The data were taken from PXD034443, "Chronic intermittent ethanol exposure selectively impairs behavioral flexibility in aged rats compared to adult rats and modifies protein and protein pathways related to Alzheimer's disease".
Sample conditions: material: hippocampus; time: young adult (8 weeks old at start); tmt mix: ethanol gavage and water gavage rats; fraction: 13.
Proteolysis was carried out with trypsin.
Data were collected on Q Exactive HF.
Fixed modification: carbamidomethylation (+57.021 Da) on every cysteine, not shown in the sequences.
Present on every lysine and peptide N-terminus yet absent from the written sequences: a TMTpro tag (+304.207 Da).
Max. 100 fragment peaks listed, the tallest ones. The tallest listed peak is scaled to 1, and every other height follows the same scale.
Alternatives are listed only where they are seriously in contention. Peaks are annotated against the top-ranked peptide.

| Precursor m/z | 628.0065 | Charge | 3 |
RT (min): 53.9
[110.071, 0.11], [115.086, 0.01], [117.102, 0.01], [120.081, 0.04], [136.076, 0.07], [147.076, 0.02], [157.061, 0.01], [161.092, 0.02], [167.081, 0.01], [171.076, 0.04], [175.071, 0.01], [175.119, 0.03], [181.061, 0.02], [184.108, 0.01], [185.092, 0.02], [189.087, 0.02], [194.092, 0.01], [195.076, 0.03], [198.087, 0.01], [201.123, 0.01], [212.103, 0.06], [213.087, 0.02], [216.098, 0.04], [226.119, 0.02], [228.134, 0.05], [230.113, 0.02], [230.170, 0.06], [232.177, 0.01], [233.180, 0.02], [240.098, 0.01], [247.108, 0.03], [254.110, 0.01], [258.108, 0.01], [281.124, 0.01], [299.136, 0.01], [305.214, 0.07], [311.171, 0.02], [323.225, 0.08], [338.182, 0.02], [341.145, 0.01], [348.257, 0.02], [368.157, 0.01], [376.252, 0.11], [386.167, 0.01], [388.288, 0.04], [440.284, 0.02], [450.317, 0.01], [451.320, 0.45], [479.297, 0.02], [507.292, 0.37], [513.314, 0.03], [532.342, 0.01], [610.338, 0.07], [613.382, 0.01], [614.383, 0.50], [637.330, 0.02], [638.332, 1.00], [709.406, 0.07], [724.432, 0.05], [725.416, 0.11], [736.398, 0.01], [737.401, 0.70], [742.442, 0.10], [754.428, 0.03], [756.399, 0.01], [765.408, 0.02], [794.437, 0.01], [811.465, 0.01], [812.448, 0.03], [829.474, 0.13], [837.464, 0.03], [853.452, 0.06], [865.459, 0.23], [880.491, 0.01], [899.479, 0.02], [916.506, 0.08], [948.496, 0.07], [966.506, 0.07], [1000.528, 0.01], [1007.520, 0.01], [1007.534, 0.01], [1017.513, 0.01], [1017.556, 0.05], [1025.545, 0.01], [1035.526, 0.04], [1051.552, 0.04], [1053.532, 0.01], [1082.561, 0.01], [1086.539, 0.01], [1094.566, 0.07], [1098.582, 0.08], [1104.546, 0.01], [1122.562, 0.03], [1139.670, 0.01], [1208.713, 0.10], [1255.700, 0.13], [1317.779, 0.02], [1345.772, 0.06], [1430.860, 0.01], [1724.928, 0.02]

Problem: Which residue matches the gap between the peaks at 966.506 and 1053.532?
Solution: The peaks are 87.026 apart, matching serine (S) with residue mass 87.032.

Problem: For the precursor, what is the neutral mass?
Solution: 1880.998 Da. Working: subtract the proton mass 1.00728 from the m/z, then multiply by 3.

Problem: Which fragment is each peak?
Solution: 451.320 y1 +K, 614.383 y2 +Y, 742.442 y3 +Q, 829.474 y4 +S, 916.506 y5 +S, 1017.556 y6 +T, 376.252 b1 +A, 507.292 b2 +M, 638.332 b3 +M, 737.401 b4 +V, 865.459 b5 +Q, 966.506 b6 +T, 1053.532 b7 +S, 724.432 y3-H2O, 725.416 y3-NH3, 811.465 y4-H2O, 812.448 y4-NH3, 899.479 y5-NH3, 1000.528 y6-NH3, 948.496 b6-H2O, 1035.526 b7-H2O, 1122.562 b8-H2O, 348.257 a1, 479.297 a2, 610.338 a3, 709.406 a4, 837.464 a5, 1025.545 a7, 147.076 int. SS-CO, 157.061 int. SS-H2O, 161.092 int. TS-CO, 171.076 int. TS-H2O, 175.071 int. SS, 189.087 int. TS, 198.087 int. SQ-H2O, 212.103 int. QT-H2O, 216.098 int. SQ, 228.134 int. VQ, 230.113 int. QT, 136.076 immonium Y, 305.214 intact tag

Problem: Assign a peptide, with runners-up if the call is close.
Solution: AMMVQTSSQYK
Conf.: confident

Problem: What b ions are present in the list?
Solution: b1, b2, b3, b4, b5, b6 and b7.